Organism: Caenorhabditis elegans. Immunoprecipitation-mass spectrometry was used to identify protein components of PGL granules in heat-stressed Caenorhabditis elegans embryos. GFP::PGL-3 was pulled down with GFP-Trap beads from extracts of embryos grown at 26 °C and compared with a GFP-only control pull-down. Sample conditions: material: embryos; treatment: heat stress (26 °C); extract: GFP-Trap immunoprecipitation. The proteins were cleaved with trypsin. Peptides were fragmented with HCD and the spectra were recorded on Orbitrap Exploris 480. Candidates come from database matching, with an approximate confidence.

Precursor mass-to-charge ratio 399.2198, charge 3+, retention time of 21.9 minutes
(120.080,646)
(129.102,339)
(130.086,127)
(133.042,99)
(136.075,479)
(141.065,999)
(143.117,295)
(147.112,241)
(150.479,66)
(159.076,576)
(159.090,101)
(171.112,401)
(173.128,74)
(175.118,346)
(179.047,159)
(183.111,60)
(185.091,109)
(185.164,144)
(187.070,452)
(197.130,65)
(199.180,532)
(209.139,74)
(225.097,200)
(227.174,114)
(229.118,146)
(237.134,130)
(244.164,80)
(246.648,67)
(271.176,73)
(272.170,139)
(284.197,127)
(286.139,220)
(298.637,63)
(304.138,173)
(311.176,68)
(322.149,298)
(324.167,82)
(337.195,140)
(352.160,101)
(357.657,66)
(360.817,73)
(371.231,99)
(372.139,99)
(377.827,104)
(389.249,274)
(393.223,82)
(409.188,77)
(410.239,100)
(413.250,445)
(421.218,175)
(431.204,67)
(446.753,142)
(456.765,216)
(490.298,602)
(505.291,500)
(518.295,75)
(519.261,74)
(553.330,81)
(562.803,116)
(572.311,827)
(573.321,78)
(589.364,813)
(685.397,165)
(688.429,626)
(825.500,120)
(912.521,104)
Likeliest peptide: ADPSHVVTTIR 0.99
Modifications: none
Molecular formula: C51H86N16O17
Calculated monoisotopic mass: 1194.6357 Da
Precursor error: +1.6 ppm
Explained intensity: 41%
Backbone bonds with an ion: 9 of 10
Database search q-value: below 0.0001
Source protein: DNA polymerase alpha subunit B (div-1, Q21625)
Location: 150-160
Residues whose order the peaks leave open: T9-I10
Identified fragments: {"175.12": "y_1", "389.25": "y_3", "490.30": "y_4", "589.36": "y_5", "688.43": "y_6", "413.25": "y_7^2+", "912.52": "y_8", "456.77": "y_8^2+", "505.29": "y_9^2+", "337.20": "y_9^3+", "562.80": "y_10^2+", "187.07": "b_2", "271.18": "y_2-NH3", "159.08": "a_2", "304.14": "int PSH-H2O", "322.15": "int PSH", "324.17": "int SHV", "421.22": "int PSHV"}